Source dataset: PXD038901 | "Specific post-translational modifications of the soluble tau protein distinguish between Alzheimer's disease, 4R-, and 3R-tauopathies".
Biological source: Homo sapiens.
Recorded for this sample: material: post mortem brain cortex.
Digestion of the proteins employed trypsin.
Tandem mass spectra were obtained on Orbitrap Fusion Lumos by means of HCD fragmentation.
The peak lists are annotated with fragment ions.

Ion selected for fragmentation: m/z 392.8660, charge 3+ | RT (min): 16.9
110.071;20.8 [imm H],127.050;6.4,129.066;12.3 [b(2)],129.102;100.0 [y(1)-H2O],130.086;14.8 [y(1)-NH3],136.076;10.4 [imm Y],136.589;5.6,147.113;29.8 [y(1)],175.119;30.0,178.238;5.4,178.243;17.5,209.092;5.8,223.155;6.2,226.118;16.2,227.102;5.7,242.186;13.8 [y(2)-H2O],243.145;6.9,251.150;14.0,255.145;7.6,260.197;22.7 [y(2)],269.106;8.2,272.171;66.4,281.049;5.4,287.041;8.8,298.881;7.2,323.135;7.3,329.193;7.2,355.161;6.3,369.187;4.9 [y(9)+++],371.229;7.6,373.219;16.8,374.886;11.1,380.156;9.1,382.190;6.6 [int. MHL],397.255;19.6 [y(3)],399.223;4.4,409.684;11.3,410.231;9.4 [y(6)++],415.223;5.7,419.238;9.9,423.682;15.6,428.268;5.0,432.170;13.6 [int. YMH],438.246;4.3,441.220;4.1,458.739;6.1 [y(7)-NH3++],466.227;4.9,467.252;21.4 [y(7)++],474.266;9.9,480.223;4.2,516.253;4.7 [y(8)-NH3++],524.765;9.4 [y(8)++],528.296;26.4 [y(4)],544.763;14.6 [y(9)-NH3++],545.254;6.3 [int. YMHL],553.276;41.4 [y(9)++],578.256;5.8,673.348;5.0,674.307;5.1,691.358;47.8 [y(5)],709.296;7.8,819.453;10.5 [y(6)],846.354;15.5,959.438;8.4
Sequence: AGDNKYMHLK
Reliability: high
Mods: none
Chemical formula: C51H81N15O15S
Calculated mass: 1175.5757 Da
Mass error: +0.4 ppm
Intensity explained: 53%
Cleavages seen: 9 of 9
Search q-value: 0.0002
Precursor neutral mass: 1175.576 Da
Order taken from the database: none